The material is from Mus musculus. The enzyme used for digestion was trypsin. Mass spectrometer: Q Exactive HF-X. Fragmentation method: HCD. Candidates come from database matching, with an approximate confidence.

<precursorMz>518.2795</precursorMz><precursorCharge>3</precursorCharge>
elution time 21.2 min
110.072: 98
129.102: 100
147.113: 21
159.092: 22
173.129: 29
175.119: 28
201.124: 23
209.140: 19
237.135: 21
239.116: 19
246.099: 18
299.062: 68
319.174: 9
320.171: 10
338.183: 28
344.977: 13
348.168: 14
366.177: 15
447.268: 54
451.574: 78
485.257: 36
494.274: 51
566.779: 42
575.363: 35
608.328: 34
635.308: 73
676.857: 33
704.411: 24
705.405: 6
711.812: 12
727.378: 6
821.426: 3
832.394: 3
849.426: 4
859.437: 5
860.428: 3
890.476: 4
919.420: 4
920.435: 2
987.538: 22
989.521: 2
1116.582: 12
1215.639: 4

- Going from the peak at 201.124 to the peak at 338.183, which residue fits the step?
  Gap of 137.059 observed, consistent with residue mass 137.059 for histidine (H).

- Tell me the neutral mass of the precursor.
  From (m/z − 1.00728) × 3 we get 1551.817 Da.

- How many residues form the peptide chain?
  13 residues in total.

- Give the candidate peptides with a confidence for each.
  VTHVEPWEKGSRK - 99%

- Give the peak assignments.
  immonium H: 110.072
y1-H2O: 129.102
y1: 147.113
immonium W: 159.092
a2: 173.129
b2: 201.124
internal HV-CO: 209.140
internal HV: 237.135
internal TH: 239.116
b3-H2O: 320.171
b3: 338.183
internal HVE-H2O: 348.168
internal HVE: 366.177
y4: 447.268
y11+++: 451.574
y12+++: 485.257
y8++: 494.274
y5: 575.363
y10++: 608.328
y11++: 676.857
y6: 704.411
y12++: 727.378
a7: 821.426
b7: 849.426
y8: 987.538
y9: 1116.582
y10: 1215.639